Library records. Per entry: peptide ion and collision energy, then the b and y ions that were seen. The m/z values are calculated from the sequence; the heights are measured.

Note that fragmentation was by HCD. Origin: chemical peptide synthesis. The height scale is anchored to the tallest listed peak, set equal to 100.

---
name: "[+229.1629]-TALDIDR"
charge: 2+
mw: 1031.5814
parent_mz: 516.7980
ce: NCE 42
peaks:
  175.119: 100  # y1
  290.146: 5  # y2
  331.218: 11  # b1
  402.255: 15  # b2
  403.230: 29  # y3
  515.339: 7  # b3
  518.257: 2  # y4
  630.366: 29  # b4
  702.378: 3  # y6
  743.450: 1  # b5
  858.477: 5  # b6

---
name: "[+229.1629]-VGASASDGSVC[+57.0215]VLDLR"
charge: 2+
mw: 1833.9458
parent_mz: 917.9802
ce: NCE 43
peaks:
  175.119: 30  # y1
  288.203: 100  # y2
  329.239: 14  # b1
  386.260: 12  # b2
  403.230: 3  # y3
  457.297: 10  # b3
  544.329: 9  # b4
  615.366: 8  # b5
  702.398: 3  # b6
  775.413: 1  # y6
  817.425: 8  # b7
  874.447: 4  # b8
  961.479: 7  # b9
  1018.535: 10  # y9
  1060.547: 2  # b10
  1220.594: 3  # y11
  1506.722: 1  # y15

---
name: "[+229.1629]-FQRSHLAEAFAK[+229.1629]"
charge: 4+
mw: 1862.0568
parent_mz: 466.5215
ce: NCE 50
peaks:
  295.835: 1  # b5+++
  331.203: 27  # b3++
  374.719: 17  # b4++
  376.276: 94  # y1
  377.239: 15  # b1
  443.248: 77  # b5++
  447.313: 100  # y2
  499.790: 25  # b6++
  505.297: 15  # b2
  535.309: 16  # b7++
  594.381: 9  # y3
  599.830: 8  # b8++
  661.398: 5  # b3
  748.430: 12  # b4
  885.489: 11  # b5

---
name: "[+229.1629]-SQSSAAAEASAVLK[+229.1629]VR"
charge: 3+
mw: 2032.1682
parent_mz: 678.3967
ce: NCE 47
peaks:
  175.119: 77  # y1
  274.187: 16  # y2
  316.226: 4  # y3++
  317.202: 46  # b1
  372.768: 5  # y4++
  422.303: 4  # y5++
  445.261: 42  # b2
  457.821: 4  # y6++
  501.337: 6  # y7++
  532.293: 36  # b3
  536.856: 8  # y8++
  619.325: 70  # b4
  631.445: 10  # y3
  636.896: 3  # y10++
  690.362: 100  # b5
  744.529: 15  # y4
  761.399: 75  # b6
  832.436: 35  # b7
  843.598: 10  # y5
  914.635: 9  # y6
  961.479: 14  # b8
  1001.667: 16  # y7
  1032.516: 5  # b9
  1072.704: 17  # y8
  1119.548: 4  # b10
  1201.747: 8  # y9
  1272.784: 10  # y10
  1343.821: 6  # y11
  1414.858: 3  # y12

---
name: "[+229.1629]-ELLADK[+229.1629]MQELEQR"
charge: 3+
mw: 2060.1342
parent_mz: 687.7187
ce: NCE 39
peaks:
  175.119: 100  # y1
  303.178: 64  # y2
  359.213: 59  # b1
  432.220: 6  # y3
  472.297: 44  # b2
  545.304: 19  # y4
  564.855: 25  # b6++
  585.381: 30  # b3
  630.375: 15  # b7++
  645.856: 22  # y8++
  656.418: 14  # b4
  674.347: 9  # y5
  694.405: 20  # b8++
  738.888: 4  # y10++
  758.926: 26  # b9++
  771.445: 46  # b5
  795.430: 5  # y11++
  802.405: 7  # y6
  815.468: 7  # b10++
  851.972: 7  # y12++
  879.989: 11  # b11++
  933.446: 12  # y7
  944.018: 7  # b12++

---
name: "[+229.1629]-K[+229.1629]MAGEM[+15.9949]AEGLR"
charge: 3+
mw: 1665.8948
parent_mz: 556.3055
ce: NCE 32
peaks:
  175.119: 100  # y1
  294.218: 33  # b1++
  345.224: 100  # y3
  359.738: 33  # b2++
  395.257: 67  # b3++
  488.289: 67  # b5++
  661.846: 67  # b8++
  690.357: 67  # b9++
  746.899: 33  # b10++

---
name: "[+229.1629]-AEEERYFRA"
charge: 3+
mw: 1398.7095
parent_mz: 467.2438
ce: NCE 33
peaks:
  246.156: 4  # y2
  278.648: 3  # y4++
  301.207: 10  # b1
  356.698: 23  # y5++
  393.224: 11  # y3
  421.219: 100  # y6++
  422.722: 13  # b5++
  430.250: 20  # b2
  485.741: 7  # y7++
  504.253: 3  # b6++
  550.262: 2  # y8++
  556.288: 9  # y4
  559.292: 26  # b3
  577.788: 4  # b7++
  688.335: 3  # b4

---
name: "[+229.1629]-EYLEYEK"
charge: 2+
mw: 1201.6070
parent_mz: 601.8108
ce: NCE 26
peaks:
  147.113: 50  # y1
  276.155: 23  # y2
  359.213: 5  # b1
  439.219: 36  # y3
  522.276: 4  # b2
  635.360: 16  # b3
  764.403: 100  # b4
  927.466: 57  # b5
  1056.509: 61  # b6

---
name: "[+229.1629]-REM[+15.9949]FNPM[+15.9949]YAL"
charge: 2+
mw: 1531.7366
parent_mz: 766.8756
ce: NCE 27
peaks:
  132.102: 2  # y1
  203.139: 9  # y2
  366.202: 5  # y3
  386.271: 4  # b1
  462.234: 12  # b5++
  510.760: 9  # b6++
  515.314: 6  # b2
  584.278: 60  # b7++
  610.291: 28  # y5
  662.349: 3  # b3
  665.810: 82  # b8++
  701.328: 100  # b9++
  724.333: 2  # y6
  809.418: 4  # b4
  923.461: 25  # b5
  1167.549: 6  # b7

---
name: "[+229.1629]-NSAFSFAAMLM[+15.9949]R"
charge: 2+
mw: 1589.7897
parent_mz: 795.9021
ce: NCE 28
peaks:
  175.119: 100  # y1
  344.213: 96  # b1
  431.245: 69  # b2
  435.238: 8  # y3
  502.282: 96  # b3
  566.279: 15  # y4
  637.316: 15  # y5
  649.351: 54  # b4
  708.353: 23  # y6
  736.383: 42  # b5
  883.451: 27  # b6
  942.454: 19  # y8
  954.488: 31  # b7
  1025.525: 62  # b8
  1089.522: 19  # y9
  1160.559: 12  # y10
  1247.591: 19  # y11
  1269.650: 27  # b10
  1416.685: 15  # b11

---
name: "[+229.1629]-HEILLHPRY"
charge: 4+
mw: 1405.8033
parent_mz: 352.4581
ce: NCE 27
peaks:
  182.081: 2  # y1
  184.118: 14  # b1++
  218.121: 17  # y3++
  248.639: 8  # b2++
  286.651: 13  # y4++
  305.182: 17  # b3++
  324.866: 3  # b6+++
  338.182: 6  # y2
  343.193: 5  # y5++
  361.724: 17  # b4++
  367.229: 27  # b1
  399.735: 9  # y6++
  418.266: 2  # b5++
  435.235: 100  # y3
  456.277: 4  # y7++
  496.272: 26  # b2
  520.798: 2  # y8++
  572.294: 23  # y4
  609.356: 34  # b3
  685.378: 14  # y5
  722.440: 37  # b4
  798.462: 7  # y6
  835.524: 5  # b5

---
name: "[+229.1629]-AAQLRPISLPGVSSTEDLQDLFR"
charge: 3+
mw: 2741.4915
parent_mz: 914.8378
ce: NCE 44
peaks:
  175.119: 90  # y1
  301.207: 43  # b1
  322.187: 19  # y2
  372.244: 56  # b2
  385.248: 13  # b5++
  433.774: 3  # b6++
  435.271: 99  # y3
  490.316: 6  # b7++
  500.303: 100  # b3
  533.832: 17  # b8++
  550.298: 12  # y4
  590.374: 20  # b9++
  613.387: 34  # b4
  638.901: 6  # b10++
  667.411: 42  # b11++
  678.357: 7  # y5
  716.945: 12  # b12++
  760.462: 9  # b13++
  769.488: 13  # b5
  791.441: 67  # y6
  803.978: 5  # b14++
  866.541: 4  # b6
  906.468: 12  # y7
  976.536: 13  # b17++
  979.625: 3  # b7
  1035.510: 7  # y8
  1066.657: 7  # b8
  1136.558: 7  # y9
  1179.741: 7  # b9
  1223.590: 8  # y10
  1310.622: 11  # y11
  1333.815: 6  # b11
  1409.691: 2  # y12
  1432.884: 2  # b12
  1466.712: 6  # y13
  1563.765: 11  # y14
  1763.881: 3  # y16
  1974.018: 2  # y18